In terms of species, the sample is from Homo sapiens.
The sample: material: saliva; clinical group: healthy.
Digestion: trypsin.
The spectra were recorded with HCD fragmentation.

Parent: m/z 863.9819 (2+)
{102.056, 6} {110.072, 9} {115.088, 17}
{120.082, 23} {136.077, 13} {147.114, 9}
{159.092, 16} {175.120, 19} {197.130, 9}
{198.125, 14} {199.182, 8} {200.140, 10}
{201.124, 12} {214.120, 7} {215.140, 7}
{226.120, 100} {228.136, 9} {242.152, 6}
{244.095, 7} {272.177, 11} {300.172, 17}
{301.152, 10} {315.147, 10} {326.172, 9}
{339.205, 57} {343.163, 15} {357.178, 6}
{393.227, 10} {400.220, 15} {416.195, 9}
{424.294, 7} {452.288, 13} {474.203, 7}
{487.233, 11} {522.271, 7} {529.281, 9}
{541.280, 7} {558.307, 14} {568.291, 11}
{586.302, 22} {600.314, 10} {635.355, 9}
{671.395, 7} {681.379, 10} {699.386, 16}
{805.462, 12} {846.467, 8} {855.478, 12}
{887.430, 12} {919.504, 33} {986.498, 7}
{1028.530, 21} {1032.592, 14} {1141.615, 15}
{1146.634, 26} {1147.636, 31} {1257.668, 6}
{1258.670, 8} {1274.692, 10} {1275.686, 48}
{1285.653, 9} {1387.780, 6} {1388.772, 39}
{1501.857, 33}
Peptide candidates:
- PQLLQ(+0.98)NINGIIEAFR, 70%
- PQLLQN(+0.98)INGIIEAFR, 25%
The fragments leave the site open.
Taxon: Homo sapiens
Fragment ions for the leading candidate: 102.056: immonium E, 120.082: immonium F, 175.120: y1, 198.125: a2, 200.140: int(NI-CO), 226.120: b2, 228.136: int(NI), 242.152: int(QL), 244.095: int(Q(+0.98)N), 339.205: b3, 357.178: int(LQ(+0.98)N), 393.227: y3, 424.294: a4, 452.288: b4, 522.271: y4, 635.355: y5, 805.462: y7, 855.478: precursor-NH3++, 919.504: y8, 1032.592: y9, 1146.634: y10, 1147.636: y10 isotope, 1257.668: y11-H2O, 1258.670: y11-H2O isotope, 1275.686: y11, 1387.780: b13-H2O, 1388.772: y12, 1501.857: y13